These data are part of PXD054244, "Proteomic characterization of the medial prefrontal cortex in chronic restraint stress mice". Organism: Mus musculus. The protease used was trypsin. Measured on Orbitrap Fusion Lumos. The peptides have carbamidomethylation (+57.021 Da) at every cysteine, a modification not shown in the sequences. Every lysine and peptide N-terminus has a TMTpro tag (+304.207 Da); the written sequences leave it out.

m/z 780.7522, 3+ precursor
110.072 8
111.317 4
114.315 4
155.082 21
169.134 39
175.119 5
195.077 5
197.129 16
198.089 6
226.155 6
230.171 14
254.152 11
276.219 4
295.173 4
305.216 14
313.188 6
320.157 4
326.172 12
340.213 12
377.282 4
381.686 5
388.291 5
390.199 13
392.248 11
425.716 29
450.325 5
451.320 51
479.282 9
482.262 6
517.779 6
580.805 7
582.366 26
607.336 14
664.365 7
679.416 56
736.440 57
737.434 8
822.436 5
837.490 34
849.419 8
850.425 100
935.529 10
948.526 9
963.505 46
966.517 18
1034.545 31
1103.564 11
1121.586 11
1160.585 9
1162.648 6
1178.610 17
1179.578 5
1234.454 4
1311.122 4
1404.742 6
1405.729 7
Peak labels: 451.32 = y1+ +K; 582.37 = y2+ +M; 679.42 = y3+ +P; 340.21 = y3++; 736.44 = y4+ +G; 837.49 = y5+ +T; 966.52 = y6+ +E; 1162.65 = y8+ +PV; 392.25 = b1+ +S; 479.28 = b2+ +S; 607.34 = b3+ +Q; 664.37 = b4+ +G; 850.43 = b6+ +DA; 963.51 = b7+ +L; 1034.55 = b8+ +A; 1121.59 = b9+ +S; 1178.61 = b10+ +G; 948.53 = y6-H2O+; 1103.56 = b9-H2O+; 1160.59 = b10-H2O+; 822.44 = a6+; 155.08 = int(GP); 169.13 = int(PV-CO); 197.13 = int(PV); 254.15 = int(GPV); 326.17 = int(PVE); 305.22 = cleaved tag
Best candidate: SSQGDALASGPVETGPMK
ID confidence: 99%
Modifications: only the fixed ones | Formula: C87[13C]14H168N22[15N]4O34S | Explained intensity: 77% | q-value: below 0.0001 | From protein: Serine/threonine-protein kinase mTOR (Mtor, Q9JLN9) | Residues: 1239-1256 | Species: Mus musculus | Precursor neutral mass: 2339.235 Da | Residues whose order the peaks leave open: D5-A6, P11-V12